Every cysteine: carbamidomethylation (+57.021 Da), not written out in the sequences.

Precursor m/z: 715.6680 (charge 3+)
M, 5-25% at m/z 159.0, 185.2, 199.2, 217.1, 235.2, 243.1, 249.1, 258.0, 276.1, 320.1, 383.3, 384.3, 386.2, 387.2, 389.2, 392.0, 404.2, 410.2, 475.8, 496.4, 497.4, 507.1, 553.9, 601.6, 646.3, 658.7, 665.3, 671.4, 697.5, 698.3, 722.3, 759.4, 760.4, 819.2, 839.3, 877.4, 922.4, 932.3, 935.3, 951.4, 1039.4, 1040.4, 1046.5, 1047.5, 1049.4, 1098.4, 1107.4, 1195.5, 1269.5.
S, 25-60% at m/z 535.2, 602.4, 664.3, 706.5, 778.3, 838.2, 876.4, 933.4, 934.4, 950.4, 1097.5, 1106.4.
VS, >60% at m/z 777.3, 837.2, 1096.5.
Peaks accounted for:
| m/z | ion |
|---|---|
| 276.1 | y2 |
| 404.2 | y3 |
| 535.2 | y4 |
| 664.3 | y5 |
| 777.3 | y6 |
| 389.2 | y6(2+) |
| 876.4 | y7 |
| 1039.4 | y8 |
| 1096.5 | y9 |
| 1195.5 | y10 |
| 392.0 | b3 |
| 507.1 | b4 |
| 722.3 | b7 |
| 837.2 | b8 |
| 950.4 | b9 |
| 475.8 | b9(2+) |
| 1049.4 | b10 |
| 1106.4 | b11 |
| 553.9 | b11(2+) |
| 1269.5 | b12 |
| 258.0 | y2-H2O |
| 759.4 | y6-H2O |
| 819.2 | b8-H2O |
| 932.3 | b9-H2O |
| 665.3 | y5+i |
| 760.4 | y6-H2O+i |
| 778.3 | y6+i |
| 838.2 | b8+i |
| 951.4 | b9+i |
| 1040.4 | y8+i |
| 1097.5 | y9+i |
| 1107.4 | b11+i |
Candidates, best first:
1) PMYDGGTDIVGYVLEMQEK, probability 0.99
PTMs: none
Elemental formula: C94H145N21O32S2
Error: +0.7 ppm
Bond coverage: 13 of 18
Source protein: Titin (TTN, Q8WZ42)
Location: 30292-30310
Neutral mass: 2143.982 Da
Order taken from the database: P1-Y3, G5-T7, E18-K19

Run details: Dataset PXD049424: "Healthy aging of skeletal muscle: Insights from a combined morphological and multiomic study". Source species: Homo sapiens. The proteins had been digested by trypsin. How were the spectra acquired? On Orbitrap Fusion Lumos, using HCD. Low-resolution MS/MS; allow 0.5 m/z on fragment masses.